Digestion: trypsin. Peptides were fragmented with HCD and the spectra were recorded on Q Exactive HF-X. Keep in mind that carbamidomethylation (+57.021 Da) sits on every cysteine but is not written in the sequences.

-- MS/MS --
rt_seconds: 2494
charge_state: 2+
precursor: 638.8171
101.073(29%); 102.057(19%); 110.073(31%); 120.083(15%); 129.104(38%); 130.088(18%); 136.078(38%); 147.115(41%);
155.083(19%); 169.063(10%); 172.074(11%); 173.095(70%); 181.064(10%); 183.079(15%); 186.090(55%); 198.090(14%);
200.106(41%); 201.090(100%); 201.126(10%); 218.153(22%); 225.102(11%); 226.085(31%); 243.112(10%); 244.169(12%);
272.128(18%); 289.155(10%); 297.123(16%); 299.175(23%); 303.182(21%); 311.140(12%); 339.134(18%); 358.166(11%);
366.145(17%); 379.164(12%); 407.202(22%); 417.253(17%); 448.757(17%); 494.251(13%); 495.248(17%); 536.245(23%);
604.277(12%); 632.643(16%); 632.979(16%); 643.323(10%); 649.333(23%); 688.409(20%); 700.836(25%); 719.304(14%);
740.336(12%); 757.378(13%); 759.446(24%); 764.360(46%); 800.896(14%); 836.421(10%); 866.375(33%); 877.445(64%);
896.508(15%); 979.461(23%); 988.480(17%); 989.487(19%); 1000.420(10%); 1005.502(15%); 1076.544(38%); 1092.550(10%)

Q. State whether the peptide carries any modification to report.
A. None to report.

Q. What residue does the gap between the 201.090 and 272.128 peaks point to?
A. Spacing 71.038 -> alanine (A), residue mass 71.037.

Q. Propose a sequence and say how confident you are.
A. AEAQLDIEMEK (0.99)

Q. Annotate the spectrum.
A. 147.12 y1, 407.20 y3, 536.25 y4, 649.33 y5, 764.36 y6, 877.45 y7, 1005.50 y8, 1076.54 y9, 201.09 b2, 272.13 b3, 129.10 y1-H2O, 130.09 y1-NH3, 988.48 y8-NH3, 494.25 y8-H2O²⁺, 183.08 b2-H2O, 173.10 a2, 358.17 internal DIE, 101.07 immonium Q, 102.06 immonium E, 989.49 y8-NH3 iso1

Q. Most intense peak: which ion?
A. The ion at m/z 201.090 is b2, corresponding to the first 2 residues (AE), charge 1+.

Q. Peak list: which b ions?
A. b2 and b3.

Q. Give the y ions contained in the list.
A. y1, y3, y4, y5, y6, y7, y8 and y9.

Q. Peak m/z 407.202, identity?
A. Peak m/z 407.202 -> y3: the last 3 residues (MEK), charge 1+.